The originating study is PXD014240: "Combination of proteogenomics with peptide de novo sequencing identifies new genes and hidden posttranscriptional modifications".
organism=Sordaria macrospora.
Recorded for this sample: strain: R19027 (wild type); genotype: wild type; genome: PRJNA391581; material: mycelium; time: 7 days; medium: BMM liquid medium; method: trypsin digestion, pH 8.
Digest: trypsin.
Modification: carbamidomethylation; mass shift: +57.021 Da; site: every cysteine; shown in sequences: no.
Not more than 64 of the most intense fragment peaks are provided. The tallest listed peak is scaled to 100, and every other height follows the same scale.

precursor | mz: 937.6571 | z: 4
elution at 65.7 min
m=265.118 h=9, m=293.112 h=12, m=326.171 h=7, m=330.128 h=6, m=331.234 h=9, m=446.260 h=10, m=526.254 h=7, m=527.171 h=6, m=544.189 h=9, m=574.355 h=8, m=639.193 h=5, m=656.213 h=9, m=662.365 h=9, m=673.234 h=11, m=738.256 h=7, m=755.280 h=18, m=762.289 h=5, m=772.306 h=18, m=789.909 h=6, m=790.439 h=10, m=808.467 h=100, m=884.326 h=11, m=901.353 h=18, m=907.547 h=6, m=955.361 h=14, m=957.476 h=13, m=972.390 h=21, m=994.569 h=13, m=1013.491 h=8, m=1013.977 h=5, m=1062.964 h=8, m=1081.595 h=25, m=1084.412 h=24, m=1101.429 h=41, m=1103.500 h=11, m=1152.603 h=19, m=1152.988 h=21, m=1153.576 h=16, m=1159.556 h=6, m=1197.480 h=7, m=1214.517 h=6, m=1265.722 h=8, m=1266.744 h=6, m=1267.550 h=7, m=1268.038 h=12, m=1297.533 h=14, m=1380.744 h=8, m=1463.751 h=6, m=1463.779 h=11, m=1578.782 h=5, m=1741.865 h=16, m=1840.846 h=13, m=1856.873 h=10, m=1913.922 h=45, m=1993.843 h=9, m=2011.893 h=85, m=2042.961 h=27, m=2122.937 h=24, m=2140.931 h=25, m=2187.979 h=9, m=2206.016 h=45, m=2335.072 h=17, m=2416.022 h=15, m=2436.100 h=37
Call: ANDNEEVEAEITEYEGDYDT[+79.9663]DIASSVPHKDALK (confidence 95%)
PTMs: phosphorylation on T20
Formula: C155H236N39O67P
Theoretical neutral mass: 3746.5996 Da
Precursor mass error: -0.1 ppm
Matched intensity: 77%
Species: Sordaria macrospora
What each peak is: 331.234 -> y3+; 446.260 -> y4+; 574.355 -> y5+; 808.467 -> y7+; 994.569 -> y9+; 1081.595 -> y10+; 1265.722 -> y12+; 1380.744 -> y13+; 2011.893 -> y18+; 2140.931 -> y19+; 1267.550 -> y22++; 673.234 -> b6+; 772.306 -> b7+; 901.353 -> b8+; 972.390 -> b9+; 1101.429 -> b10+; 1214.517 -> b11+; 1463.779 -> y14-H3PO4+; 789.909 -> y15-H3PO4++; 1741.865 -> y16-H3PO4+; 1913.922 -> y18-H3PO4+; 957.476 -> y18-H3PO4++; 2042.961 -> y19-H3PO4+; 2122.937 -> y19-H2O+; 2206.016 -> y20-H3PO4+; 2335.072 -> y21-H3PO4+; 2416.022 -> y21-NH3+; 2436.100 -> y22-H3PO4+; 527.171 -> b5-NH3+; 656.213 -> b6-NH3+; 755.280 -> b7-NH3+; 884.326 -> b8-NH3+; 955.361 -> b9-NH3+; 1084.412 -> b10-NH3+; 1197.480 -> b11-NH3+; 265.118 -> EY-CO internal; 293.112 -> EY internal; 330.128 -> EAE internal; 662.365 -> PHKDAL internal